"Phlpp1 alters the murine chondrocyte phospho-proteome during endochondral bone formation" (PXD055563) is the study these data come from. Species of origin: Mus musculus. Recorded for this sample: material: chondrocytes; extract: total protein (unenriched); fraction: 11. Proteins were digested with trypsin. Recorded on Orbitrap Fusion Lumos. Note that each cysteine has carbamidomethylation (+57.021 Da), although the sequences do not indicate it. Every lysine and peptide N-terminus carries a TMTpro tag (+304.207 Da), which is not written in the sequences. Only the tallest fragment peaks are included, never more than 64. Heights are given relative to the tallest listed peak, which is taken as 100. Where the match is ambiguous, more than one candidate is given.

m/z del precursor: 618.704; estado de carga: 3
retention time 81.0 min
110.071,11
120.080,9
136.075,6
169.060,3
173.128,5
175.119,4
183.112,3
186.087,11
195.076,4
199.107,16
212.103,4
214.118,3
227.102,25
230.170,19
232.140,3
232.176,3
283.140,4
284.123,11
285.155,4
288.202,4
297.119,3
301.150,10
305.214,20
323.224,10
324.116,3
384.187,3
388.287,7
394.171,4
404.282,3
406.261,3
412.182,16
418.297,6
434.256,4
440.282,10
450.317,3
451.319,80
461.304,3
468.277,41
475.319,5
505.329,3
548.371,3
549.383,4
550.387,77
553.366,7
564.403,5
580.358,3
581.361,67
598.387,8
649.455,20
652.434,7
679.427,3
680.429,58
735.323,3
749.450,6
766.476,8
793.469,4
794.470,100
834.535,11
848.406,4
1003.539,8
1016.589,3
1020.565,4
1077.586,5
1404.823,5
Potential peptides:
1. YLVNPEGQVVK [high, 99%]
PTMs: only the fixed ones
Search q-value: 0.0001
Observed mass: 1853.090 Da
Marked peaks:
136.075,Y immonium
186.087,GQ internal
199.107,PE-CO internal
212.103,NP internal
214.118,VN internal
227.102,PE internal
284.123,PEG internal
285.155,GQV internal
305.214,intact tag
412.182,PEGQ internal
440.282,a1
451.319,y1
468.277,b1
550.387,y2
553.366,a2
581.361,b2
649.455,y3
652.434,a3
680.429,b3
766.476,a4
794.470,b4
834.535,y5
1003.539,b6-NH3
1020.565,b6
1077.586,b7